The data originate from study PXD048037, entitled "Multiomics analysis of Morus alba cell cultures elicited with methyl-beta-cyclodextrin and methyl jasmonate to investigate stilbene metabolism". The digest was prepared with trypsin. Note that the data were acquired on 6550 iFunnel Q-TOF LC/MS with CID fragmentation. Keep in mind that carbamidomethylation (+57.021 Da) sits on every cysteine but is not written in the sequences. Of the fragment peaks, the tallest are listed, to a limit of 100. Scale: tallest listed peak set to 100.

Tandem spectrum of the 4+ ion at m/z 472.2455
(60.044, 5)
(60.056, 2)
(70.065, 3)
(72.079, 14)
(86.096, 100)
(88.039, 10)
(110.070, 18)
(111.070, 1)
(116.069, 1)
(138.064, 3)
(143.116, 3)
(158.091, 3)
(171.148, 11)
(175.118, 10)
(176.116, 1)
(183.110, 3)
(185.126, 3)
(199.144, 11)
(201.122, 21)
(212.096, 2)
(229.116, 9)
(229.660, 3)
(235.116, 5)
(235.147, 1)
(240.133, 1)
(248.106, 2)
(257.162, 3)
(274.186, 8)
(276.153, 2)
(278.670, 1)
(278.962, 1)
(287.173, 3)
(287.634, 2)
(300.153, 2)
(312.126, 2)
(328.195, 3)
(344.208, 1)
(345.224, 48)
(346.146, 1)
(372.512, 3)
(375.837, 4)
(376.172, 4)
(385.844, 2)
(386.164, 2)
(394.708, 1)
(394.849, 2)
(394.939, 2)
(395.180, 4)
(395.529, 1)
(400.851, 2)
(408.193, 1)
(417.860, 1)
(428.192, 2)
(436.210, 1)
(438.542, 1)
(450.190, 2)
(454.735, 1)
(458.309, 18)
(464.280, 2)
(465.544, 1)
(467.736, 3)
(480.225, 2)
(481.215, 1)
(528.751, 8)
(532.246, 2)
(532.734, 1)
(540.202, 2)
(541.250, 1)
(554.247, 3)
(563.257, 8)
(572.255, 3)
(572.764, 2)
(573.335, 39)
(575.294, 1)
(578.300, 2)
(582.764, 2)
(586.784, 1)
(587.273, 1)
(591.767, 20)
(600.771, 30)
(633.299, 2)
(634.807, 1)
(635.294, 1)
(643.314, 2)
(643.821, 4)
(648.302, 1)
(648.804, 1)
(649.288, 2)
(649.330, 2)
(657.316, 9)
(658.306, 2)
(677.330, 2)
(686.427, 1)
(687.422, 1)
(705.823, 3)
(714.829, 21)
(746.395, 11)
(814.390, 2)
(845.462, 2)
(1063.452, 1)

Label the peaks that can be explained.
[(175.118, "y1 +R"), (274.186, "y2 +V"), (345.224, "y3 +A"), (458.309, "y4 +I"), (229.660, "y4 2+"), (573.335, "y5 +D"), (287.173, "y5 2+"), (686.427, "y6 +L"), (235.116, "b2 +HP"), (677.330, "b6"), (814.390, "b7 +H"), (436.210, "b8 2+ +G"), (528.751, "b10 2+ +AN"), (572.255, "b11 2+ +S"), (600.771, "b12 2+ +G"), (400.851, "b12 3+"), (657.316, "b13 2+ +L"), (438.542, "b13 3+"), (714.829, "b14 2+ +D"), (158.091, "y1-NH3"), (257.162, "y2-NH3"), (328.195, "y3-NH3"), (346.146, "b3-H2O"), (563.257, "b11-H2O 2+"), (591.767, "b12-H2O 2+"), (648.302, "b13-H2O 2+"), (648.804, "b13-NH3 2+"), (705.823, "b14-H2O 2+"), (649.330, "a6"), (467.736, "p-H2O 4+"), (185.126, "internal LA"), (201.122, "internal LD-CO"), (229.116, "internal LD"), (300.153, "internal DIA"), (60.044, "S immonium"), (70.065, "P immonium"), (72.079, "V immonium"), (86.096, "L/I immonium"), (88.039, "D immonium"), (110.070, "H immonium")]

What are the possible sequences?
HPEELAHGANSGLDIAVR
Posterior probability: 0.99